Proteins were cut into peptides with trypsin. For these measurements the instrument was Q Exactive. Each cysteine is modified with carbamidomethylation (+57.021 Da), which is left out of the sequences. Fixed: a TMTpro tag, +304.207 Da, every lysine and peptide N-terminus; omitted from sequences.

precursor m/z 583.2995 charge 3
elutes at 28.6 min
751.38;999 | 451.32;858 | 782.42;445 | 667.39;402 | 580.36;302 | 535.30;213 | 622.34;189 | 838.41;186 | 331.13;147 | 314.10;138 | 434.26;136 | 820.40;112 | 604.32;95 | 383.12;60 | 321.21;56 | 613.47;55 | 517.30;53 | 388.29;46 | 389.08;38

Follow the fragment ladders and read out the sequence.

Precursor record: m/z 583.2995 | charge 3+ | neutral mass 1746.877 Da.

Stepping through the y ions from the C-terminus, beginning from water plus a proton (19.018):
y1 451.32: +432.30 = K(+304.21)
y2 580.36: +129.04 = E
y3 667.39: +87.03 = S
y4 782.42: +115.03 = D
Gap between the last y ion and the whole peptide (MH+): 965.46 = unidentified residues

b ladder, starting at 1.007 for a proton, read from the N-terminus:
b1 434.26: +433.25 = E with the terminal +304.21
b2 535.30: +101.04 = T
b3 622.34: +87.04 = S
b4 751.38: +129.04 = E
b5 838.41: +87.03 = S

Joining the ladders at b 838.41 and y 782.42: 128.06 = Q

This spectrum was matched to ETSESQDSEK, which has a computed mass of 1746.877 Da.

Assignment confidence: 0.99
Peak annotations: y1 (451.32), y2 (580.36), y3 (667.39), y4 (782.42), b1 (434.26), b2 (535.30), b3 (622.34), b4 (751.38), b5 (838.41), b2-H2O (517.30), b3-H2O (604.32), b5-H2O (820.40)